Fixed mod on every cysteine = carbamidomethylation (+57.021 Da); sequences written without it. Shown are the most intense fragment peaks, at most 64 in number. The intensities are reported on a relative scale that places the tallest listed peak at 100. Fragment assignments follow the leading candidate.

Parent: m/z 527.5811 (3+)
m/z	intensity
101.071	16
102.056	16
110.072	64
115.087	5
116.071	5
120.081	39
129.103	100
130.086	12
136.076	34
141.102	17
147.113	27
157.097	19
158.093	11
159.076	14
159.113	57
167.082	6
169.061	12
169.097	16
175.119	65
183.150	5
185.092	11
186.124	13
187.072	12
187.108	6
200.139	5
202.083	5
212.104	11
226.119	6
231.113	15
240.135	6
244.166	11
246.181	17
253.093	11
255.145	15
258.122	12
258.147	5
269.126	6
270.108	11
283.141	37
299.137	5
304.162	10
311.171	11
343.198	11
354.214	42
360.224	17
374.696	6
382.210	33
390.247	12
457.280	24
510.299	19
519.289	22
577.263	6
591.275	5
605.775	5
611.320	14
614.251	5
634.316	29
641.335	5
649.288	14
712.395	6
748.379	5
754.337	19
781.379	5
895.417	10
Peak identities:
175.119 y1 +R
390.247 y3 +SK
519.289 y4 +E
634.316 y5 +D
781.379 y6 +F
895.417 y7 +N
577.263 y11++
605.775 y12++ +G
649.288 y13++ +S
187.108 b2 +SV
158.093 y1-NH3
169.097 b2-H2O
159.113 a2
202.083 internal SGG
299.137 internal PSGG
102.056 E immonium
120.081 F immonium
Top candidate: SVPSGGGGSNFDESKR - almost certain, 99%
PTMs: none
Formula: C64H101N21O26
Theoretical neutral mass: 1579.7227 Da
Mass error: -0.8 ppm
Explained intensity: 30%
Bond coverage: 10 of 15

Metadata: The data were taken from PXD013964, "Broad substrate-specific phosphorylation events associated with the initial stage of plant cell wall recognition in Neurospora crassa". The sample was sourced from Neurospora crassa. Conditions of this sample: strain: FGSC 2489; genotype: wild type; medium: Vogel's salts, pre-grown on 2% sucrose; treatment: D-galacturonic acid + L-rhamnose; dose: 1 mM each; time: 2 minute. The sample was digested using trypsin. Acquisition instrument: Q Exactive.